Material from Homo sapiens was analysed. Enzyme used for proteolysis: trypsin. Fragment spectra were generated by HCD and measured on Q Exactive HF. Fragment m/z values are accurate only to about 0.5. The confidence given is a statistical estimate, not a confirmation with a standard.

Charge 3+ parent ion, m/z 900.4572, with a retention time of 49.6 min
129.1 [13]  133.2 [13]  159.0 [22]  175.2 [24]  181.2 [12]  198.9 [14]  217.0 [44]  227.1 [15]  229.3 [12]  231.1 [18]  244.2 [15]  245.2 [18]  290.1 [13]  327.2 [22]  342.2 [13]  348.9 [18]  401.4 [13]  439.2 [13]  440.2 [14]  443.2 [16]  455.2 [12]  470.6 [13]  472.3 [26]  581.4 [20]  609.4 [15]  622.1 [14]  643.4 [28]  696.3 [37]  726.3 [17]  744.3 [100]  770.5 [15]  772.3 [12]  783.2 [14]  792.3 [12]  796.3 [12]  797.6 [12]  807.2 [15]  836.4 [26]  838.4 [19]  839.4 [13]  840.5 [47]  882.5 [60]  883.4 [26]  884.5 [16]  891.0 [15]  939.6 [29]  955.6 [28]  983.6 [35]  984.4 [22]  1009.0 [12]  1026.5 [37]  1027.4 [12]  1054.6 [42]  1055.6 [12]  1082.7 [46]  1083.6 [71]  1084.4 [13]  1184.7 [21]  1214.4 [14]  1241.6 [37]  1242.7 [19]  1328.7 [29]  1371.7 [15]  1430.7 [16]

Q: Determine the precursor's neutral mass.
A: Evaluating 3 × (m/z − 1.00728) gives 2698.350 Da.

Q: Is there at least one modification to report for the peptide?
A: Yes. To be listed: carbamidomethylation on C11.

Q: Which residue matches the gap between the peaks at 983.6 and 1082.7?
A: The difference is 99.1, which corresponds to valine (V), residue mass 99.1.

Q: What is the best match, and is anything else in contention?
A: MLELRPGSVVC[Carbamidomethyl]ESGTGSGSVSHAIIR [99%]

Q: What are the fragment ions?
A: {"y1+": 175.2, "y3+": 401.4, "y4+": 472.3, "y5+": 609.4, "y6+": 696.3, "y6++": 348.9, "y8+": 882.5, "y9+": 939.6, "y9++": 470.6, "y10+": 1026.5, "y11+": 1083.6, "y12+": 1184.7, "y13+": 1241.6, "y14+": 1328.7, "b2+": 245.2, "b5+": 643.4, "b9+": 983.6, "b10+": 1082.7, "b12+": 1371.7, "b2-H2O+": 227.1, "a2+": 217.0, "a10+": 1054.6, "y8+ 13C": 883.4, "b9+ 13C": 984.4, "y10+ 13C": 1027.4, "y11+ 13C": 1084.4}

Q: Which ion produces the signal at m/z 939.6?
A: The peak at m/z 939.6 belongs to y9+, i.e. the last 9 residues (GSVSHAIIR), charge 1+.

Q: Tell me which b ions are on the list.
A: b2, b5, b9, b10 and b12.